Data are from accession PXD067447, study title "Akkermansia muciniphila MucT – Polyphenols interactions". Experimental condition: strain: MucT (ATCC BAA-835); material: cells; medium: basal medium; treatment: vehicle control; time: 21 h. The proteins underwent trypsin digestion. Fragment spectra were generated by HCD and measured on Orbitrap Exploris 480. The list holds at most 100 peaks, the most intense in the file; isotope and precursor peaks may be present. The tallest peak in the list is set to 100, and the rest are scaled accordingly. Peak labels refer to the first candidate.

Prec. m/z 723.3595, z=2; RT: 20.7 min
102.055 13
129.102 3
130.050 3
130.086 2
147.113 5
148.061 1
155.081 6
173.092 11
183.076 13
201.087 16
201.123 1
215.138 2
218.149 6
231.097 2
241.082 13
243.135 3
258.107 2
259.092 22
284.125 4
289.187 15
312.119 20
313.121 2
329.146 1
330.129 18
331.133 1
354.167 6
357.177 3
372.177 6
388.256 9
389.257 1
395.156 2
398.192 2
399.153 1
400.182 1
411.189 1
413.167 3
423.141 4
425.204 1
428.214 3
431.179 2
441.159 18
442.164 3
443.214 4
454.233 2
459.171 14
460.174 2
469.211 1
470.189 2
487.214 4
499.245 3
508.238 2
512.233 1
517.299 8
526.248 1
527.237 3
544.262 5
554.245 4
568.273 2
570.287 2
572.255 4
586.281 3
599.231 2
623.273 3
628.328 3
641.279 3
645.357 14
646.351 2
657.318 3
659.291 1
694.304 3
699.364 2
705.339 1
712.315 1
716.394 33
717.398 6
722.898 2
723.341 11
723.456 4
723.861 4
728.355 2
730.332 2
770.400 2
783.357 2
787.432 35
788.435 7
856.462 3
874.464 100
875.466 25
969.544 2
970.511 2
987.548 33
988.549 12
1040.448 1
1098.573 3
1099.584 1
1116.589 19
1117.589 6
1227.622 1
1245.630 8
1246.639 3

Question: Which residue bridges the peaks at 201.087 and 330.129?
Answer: They sit 129.042 apart, and that matches glutamate (E) (residue mass 129.043).

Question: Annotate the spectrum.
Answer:
y1 +K 147.113
y2 +A 218.149
y3 +A 289.187
y4 +V 388.256
y5 +E 517.299
y6 +Q 645.357
y7 +A 716.394
y8 +A 787.432
y9 +S 874.464
y10 +L 987.548
y11 +E 1116.589
y12 +E 1245.630
b2 +EA 201.087
b3 +E 330.129
b4 +E 459.171
b5 +L 572.255
b6 +S 659.291
b7 +A 730.332
y1-H2O 129.102
y1-NH3 130.086
y2-NH3 201.123
y6-NH3 628.328
y7-NH3 699.364
y8-NH3 770.400
y10-H2O 969.544
y10-NH3 970.511
y11-H2O 1098.573
y12-H2O 1227.622
b2-H2O 183.076
b3-H2O 312.119
b4-H2O 441.159
b5-H2O 554.245
b6-H2O 641.279
b7-H2O 712.315
b8-H2O 783.357
b10-H2O 1040.448
a1 102.055
a2 173.092
a4 431.179
a5 544.262
internal EL-CO 215.138
internal EE-CO 231.097
internal EE-H2O 241.082
internal EL 243.135
internal QE 258.107
internal EE 259.092
internal AQE 329.146
internal EEL-H2O 354.167
internal QEV 357.177
internal EEL 372.177
internal AAQE 400.182
internal AQEV 428.214
internal AEEL 443.214
b3-H2O isotope 313.121
b3 isotope 331.133
y4 isotope 389.257
b4-H2O isotope 442.164
b4 isotope 460.174
y7 isotope 717.398
y8 isotope 788.435
y9 isotope 875.466
y10 isotope 988.549
y11-H2O isotope 1099.584
y11 isotope 1117.589
y12 isotope 1246.639

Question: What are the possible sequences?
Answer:
1. EAEELSAAQEVAAK (prob. 99%)

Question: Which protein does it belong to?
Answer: Large ribosomal subunit protein bL9 (rplI, B2URE5), residues 61 to 74.

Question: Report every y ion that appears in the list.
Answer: y1, y2, y3, y4, y5, y6, y7, y8, y9, y10, y11 and y12.

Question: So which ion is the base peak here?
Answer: It is y9 at m/z 874.464: the last 9 residues (SAAQEVAAK), charge 1+.